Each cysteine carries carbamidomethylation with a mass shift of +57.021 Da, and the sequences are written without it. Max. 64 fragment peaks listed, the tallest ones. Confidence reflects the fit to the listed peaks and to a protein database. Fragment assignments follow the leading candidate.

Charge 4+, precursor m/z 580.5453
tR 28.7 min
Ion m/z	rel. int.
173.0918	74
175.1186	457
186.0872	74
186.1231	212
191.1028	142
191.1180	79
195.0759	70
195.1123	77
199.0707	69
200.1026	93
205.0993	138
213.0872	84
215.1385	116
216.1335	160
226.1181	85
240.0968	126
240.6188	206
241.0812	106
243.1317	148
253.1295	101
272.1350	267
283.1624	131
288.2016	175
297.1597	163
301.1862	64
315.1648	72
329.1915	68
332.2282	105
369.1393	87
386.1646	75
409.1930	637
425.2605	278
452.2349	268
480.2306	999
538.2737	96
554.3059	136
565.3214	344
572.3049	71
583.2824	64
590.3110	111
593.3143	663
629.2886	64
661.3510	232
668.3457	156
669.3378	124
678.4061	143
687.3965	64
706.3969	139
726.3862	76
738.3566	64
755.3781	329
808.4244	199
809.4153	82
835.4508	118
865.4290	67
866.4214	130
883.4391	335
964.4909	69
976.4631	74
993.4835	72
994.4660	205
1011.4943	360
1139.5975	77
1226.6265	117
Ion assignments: 175.12: y(1), 288.20: y(2), 425.26: y(3), 554.31: y(4), 668.35: y(5), 755.38: y(6), 883.44: y(7), 1011.49: y(8), 1139.60: y(9), 1226.63: y(10), 452.23: y(11)^3+, 272.14: b(2), 409.19: b(3), 205.10: b(3)^2+, 480.23: b(4), 240.62: b(4)^2+, 593.31: b(5), 297.16: b(5)^2+, 706.40: b(6), 964.49: b(8), 738.36: y(6)-NH3, 865.43: y(7)-H2O, 993.48: y(8)-H2O, 994.47: y(8)-NH3, 669.34: y(11)-NH3^2+, 565.32: a(5), 678.41: a(6), 215.14: int. LE-CO, 216.13: int. SK, 243.13: int. LE
Peptide call: RDHALLEEQSKQQSNEHLR via the M+1 peak
How sure: strong
PTMs: none | Backbone bonds with an ion: 16 of 18 | Organism: Homo sapiens | Order not fixed by the main ion series: R1-D2

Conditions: The material is from Homo sapiens. Digestion protease: trypsin. Dissociation method: HCD.